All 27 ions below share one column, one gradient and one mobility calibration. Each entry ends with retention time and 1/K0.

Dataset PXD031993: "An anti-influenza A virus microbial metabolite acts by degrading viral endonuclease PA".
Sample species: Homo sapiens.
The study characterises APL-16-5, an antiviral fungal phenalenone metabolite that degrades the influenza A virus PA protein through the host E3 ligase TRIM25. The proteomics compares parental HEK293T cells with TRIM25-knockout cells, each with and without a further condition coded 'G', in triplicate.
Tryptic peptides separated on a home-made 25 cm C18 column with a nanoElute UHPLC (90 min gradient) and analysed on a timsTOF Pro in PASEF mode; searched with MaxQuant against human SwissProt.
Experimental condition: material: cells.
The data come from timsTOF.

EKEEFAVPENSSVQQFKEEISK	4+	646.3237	47.3	0.932
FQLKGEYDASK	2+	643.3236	20.4	0.974
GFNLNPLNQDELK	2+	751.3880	57.8	1.044
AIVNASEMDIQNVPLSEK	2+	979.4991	55.1	1.202
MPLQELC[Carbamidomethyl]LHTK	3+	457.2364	39.3	0.795
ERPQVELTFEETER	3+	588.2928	37.2	0.823
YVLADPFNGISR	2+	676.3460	35.1	0.999
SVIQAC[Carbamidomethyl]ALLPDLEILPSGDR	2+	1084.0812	83.4	1.223
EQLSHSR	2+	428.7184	1.3	0.780
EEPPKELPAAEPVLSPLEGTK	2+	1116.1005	52.8	1.247
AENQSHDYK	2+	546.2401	0.7	0.868
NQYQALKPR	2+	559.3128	9.8	0.944
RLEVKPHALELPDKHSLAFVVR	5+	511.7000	44.4	0.894
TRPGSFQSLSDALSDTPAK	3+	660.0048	46.1	0.869
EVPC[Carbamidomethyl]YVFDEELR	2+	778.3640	56.3	1.046
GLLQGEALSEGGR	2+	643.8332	34.9	0.949
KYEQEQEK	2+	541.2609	0.8	0.881
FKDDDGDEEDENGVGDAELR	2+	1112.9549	25.0	1.185
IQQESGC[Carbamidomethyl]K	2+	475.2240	3.3	0.805
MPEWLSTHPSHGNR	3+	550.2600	25.5	0.842
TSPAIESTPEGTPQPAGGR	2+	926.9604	22.5	1.121
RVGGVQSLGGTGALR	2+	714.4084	23.2	1.001
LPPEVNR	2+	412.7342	13.0	0.775
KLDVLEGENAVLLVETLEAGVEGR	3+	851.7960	88.4	0.984
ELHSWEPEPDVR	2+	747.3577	30.1	1.009
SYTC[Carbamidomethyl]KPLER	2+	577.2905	9.3	0.911
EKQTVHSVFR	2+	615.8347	9.2	0.928